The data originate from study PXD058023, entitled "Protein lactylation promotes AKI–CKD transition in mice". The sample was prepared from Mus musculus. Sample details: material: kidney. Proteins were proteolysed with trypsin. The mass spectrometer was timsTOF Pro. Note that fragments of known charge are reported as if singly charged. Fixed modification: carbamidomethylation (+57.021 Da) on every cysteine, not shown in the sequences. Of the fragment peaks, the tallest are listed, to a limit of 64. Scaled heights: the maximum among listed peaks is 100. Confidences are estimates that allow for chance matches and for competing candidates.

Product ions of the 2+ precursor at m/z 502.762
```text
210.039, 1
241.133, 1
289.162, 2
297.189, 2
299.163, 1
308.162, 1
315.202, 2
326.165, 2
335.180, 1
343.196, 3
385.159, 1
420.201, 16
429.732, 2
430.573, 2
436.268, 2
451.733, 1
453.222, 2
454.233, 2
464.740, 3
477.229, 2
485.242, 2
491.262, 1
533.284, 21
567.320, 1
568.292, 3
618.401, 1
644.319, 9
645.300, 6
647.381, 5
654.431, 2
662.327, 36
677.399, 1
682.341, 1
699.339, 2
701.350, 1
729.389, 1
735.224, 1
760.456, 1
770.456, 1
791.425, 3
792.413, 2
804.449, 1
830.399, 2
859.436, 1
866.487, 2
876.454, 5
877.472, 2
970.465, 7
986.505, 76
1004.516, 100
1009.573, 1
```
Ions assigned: y2 (289.162) | y3 (420.201) | y4 (533.284) | y5 (662.327) | y6 (876.454) | b2 (343.196) | b6 (830.399) | y5-H2O (644.319) | y5-NH3 (645.300) | y6-NH3 (859.436) | y6-H2O++ (429.732) | b2-NH3 (326.165) | b3-H2O (454.233) | b4-NH3 (568.292) | b5-NH3 (699.339) | a2 (315.202) | prec (1004.516)
Hits: {"QK(hib)ELMNR": "90%"}
Modified residues: hydroxyisobutyrylation on K2; Monoisotopic mass: 1003.5121 Da; Share of listed intensity explained: 61%; Cleavages seen: 6 of 6; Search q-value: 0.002; Taxon: Mus musculus